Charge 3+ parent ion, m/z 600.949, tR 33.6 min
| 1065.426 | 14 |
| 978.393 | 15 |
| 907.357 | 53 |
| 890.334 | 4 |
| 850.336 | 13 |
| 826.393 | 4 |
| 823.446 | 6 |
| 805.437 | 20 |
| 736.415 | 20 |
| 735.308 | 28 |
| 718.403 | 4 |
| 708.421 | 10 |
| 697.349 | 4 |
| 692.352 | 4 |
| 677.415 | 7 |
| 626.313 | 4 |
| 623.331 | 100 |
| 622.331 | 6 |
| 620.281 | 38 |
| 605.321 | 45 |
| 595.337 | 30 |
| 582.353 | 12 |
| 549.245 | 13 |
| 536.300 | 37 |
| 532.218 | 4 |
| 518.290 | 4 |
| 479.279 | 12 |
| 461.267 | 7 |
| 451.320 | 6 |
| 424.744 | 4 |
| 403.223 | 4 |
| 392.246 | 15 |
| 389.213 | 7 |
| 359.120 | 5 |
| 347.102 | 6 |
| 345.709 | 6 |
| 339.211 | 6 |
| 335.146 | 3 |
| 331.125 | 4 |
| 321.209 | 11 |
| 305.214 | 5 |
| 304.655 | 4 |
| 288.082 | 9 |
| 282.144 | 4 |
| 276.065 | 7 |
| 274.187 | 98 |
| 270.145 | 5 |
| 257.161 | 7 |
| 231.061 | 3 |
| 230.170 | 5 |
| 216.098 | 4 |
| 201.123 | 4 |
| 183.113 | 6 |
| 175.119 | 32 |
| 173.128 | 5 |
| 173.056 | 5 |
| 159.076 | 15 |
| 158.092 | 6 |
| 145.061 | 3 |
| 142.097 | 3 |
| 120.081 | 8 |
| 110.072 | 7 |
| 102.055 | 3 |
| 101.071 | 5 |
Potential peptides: {"(+304.21)-SSGSLSAGDDAC(+57.02)DVR": "99%"}
Mods: a TMTpro tag on the N-terminus and carbamidomethylation on C12
Elemental formula: C64[13C]7H118N20[15N]2O30S
Theoretical neutral mass: 1799.8280 Da
Intensity explained: 85%
Residues the ladder does not order: none
What each peak is: int(SG) at 145.061, y1-NH3 at 158.092, int(SA) at 159.076, int(GD) at 173.056, int(SL-CO) at 173.128, y1 at 175.119, int(SL-H2O) at 183.113, int(SL) at 201.123, int(SAG) at 216.098, int(DD) at 231.061, y2-NH3 at 257.161, y2 at 274.187, int(C(+57.02)D) at 276.065, int(GDD) at 288.082, tag ion at 305.214, int(SAGD) at 331.125, int(DAC(+57.02)) at 347.102, int(AGDD) at 359.120, y3 at 389.213, b1 at 392.246, b2-H2O at 461.267, b2 at 479.279, b3-H2O at 518.290, y4-NH3 at 532.218, b3 at 536.300, y4 at 549.245, a4 at 595.337, b4-H2O at 605.321, y5 at 620.281, b4 at 623.331, a5 at 708.421, b5-H2O at 718.403, y6 at 735.308, b5 at 736.415, b6-H2O at 805.437, b6 at 823.446, y7 at 850.336, y8-NH3 at 890.334, y8 at 907.357, y9 at 978.393, y10 at 1065.426

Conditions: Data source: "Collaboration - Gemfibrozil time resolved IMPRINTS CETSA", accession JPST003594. Species sampled: Homo sapiens. Sample conditions: strain: PC3; fraction: 18. Protease: trypsin. How were the spectra acquired? On Q Exactive, using HCD.